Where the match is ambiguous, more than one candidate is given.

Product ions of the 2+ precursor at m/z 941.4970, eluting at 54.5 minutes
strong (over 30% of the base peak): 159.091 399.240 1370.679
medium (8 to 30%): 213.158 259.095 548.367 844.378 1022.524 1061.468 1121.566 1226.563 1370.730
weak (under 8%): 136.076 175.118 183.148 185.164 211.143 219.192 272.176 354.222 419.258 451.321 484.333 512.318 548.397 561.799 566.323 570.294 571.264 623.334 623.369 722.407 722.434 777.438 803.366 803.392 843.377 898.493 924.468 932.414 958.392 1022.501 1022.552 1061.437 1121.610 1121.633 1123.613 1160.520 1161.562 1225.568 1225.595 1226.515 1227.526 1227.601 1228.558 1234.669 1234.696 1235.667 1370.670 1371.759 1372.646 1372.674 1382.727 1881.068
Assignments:
- 175.118: y1 +R
- 803.392: y6
- 932.414: y7 +E
- 1061.468: y8 +E
- 1160.520: y9 +V
- 1370.670: y11 +PI
- 213.158: b2 +IV
- 399.240: b3 +W
- 512.318: b4 +I
- 185.164: a2
- 159.091: immonium W
ID: IVWIPIVEEWNEQAR, secure, 99%
Elemental formula: C88H132N22O24 | Precursor mass error: +0.5 ppm | Intensity explained: 23% | Bond coverage: 8 of 14 | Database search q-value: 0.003 | Observed mass: 1880.979 Da | Order not fixed by the main ion series: I1-V2, P5-I6, W10-A14

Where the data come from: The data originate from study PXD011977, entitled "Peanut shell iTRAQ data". The sample is from Arachis hypogaea. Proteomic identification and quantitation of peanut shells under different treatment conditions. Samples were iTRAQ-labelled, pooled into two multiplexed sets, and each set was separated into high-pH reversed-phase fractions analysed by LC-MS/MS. The sample: run type: fraction series; material: shell; extract: high-pH reversed-phase peptide fraction; itraq channels: mixed treatment conditions. Enzyme: trypsin. Acquired on TripleTOF 5600.